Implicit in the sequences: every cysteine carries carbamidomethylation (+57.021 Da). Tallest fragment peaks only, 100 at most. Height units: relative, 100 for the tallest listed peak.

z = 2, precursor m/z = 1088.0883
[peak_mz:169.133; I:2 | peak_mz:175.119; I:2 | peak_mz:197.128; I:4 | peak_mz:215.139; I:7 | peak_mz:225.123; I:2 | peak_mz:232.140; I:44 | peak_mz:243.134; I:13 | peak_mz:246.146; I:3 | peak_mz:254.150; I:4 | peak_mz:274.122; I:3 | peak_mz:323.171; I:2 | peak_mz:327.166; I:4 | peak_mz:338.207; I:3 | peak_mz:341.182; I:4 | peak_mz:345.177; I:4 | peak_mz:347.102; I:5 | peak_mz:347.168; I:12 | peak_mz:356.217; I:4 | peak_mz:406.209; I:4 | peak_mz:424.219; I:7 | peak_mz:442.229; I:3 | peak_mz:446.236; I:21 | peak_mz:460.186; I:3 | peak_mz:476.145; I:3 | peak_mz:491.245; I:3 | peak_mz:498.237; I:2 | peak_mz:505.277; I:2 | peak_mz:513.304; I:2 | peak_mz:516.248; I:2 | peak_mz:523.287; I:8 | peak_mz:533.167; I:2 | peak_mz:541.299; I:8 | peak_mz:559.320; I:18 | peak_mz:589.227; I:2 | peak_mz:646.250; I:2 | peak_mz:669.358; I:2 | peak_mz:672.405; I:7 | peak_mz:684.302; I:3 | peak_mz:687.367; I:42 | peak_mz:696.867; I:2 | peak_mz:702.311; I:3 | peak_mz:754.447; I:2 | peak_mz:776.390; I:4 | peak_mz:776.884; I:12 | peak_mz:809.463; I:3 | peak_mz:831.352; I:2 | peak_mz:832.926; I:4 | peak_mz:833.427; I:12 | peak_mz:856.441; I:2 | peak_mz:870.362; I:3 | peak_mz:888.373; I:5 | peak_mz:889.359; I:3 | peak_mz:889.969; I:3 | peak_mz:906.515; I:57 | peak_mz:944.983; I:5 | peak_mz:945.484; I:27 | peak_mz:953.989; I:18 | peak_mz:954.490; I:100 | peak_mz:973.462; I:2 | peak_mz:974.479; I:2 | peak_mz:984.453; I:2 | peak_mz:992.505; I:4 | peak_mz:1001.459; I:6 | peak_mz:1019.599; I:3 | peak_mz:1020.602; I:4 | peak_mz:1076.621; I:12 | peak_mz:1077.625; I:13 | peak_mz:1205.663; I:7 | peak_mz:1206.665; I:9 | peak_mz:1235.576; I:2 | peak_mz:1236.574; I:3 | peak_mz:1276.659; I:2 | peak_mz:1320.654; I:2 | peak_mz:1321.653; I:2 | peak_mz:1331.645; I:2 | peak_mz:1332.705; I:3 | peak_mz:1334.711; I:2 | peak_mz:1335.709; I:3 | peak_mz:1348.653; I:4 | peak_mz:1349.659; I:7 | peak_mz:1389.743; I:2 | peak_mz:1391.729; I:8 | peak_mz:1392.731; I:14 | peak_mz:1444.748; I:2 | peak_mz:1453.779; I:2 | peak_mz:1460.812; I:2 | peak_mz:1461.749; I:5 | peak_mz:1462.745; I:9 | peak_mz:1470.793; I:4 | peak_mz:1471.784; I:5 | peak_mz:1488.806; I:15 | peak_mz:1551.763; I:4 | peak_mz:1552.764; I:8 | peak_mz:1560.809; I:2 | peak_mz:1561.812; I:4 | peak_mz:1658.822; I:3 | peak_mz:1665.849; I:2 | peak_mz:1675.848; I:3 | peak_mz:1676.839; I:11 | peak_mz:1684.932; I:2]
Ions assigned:
* 246.146 = y2
* 491.245 = y5
* 687.367 = y7
* 754.447 = b7
* 1332.705 = b12
* 1389.743 = b13
* 1488.806 = b14
* 1684.932 = b16
* 669.358 = y7-18
* 1470.793 = b14-18
* 1471.784 = b14-17
* 1460.812 = a14
Candidate: VLNGLKETYNSLGVPVGSTVQ - 80%

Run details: Protease: trypsin. The instrument in this experiment was Q Exactive; ions were fragmented by HCD.